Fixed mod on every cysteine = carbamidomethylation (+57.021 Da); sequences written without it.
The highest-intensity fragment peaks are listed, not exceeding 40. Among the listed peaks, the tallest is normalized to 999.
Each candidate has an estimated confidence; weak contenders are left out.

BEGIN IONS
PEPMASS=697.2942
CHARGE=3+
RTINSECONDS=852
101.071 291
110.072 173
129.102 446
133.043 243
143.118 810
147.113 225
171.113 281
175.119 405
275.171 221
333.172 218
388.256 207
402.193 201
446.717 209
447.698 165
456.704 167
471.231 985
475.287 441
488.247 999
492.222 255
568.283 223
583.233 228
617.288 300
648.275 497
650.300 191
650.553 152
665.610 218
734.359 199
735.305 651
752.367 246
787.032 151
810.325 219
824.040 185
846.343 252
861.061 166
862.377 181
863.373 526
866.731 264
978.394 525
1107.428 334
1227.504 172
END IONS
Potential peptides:
1. QRGEPPSCAEDQSCPSER - 99%
Modifications: only the fixed ones; Elemental formula: C80H128N28O34S2; Theoretical neutral mass: 2088.8589 Da; Explained intensity: 59%; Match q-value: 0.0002; Order not fixed by the main ion series: Q1-E4, P15-E17
What each peak is: a1 = 101.071; imm(C(cam)) = 133.043; y1 = 175.119; b6^2+ = 333.172; b8-H2O^2+ = 447.698; b8^2+ = 456.704; b4 = 471.231; y4 = 488.247; b9^2+ = 492.222; b5 = 568.283; y5 = 648.275; b7-H2O = 734.359; y6 = 735.305; b7 = 752.367; y14^2+ = 810.325; y7-NH3 = 846.343; y7 = 863.373; y8 = 978.394; y9 = 1107.428; b11 = 1227.504

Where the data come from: Proteolysis: trypsin. Instrument = Q Exactive HF-X.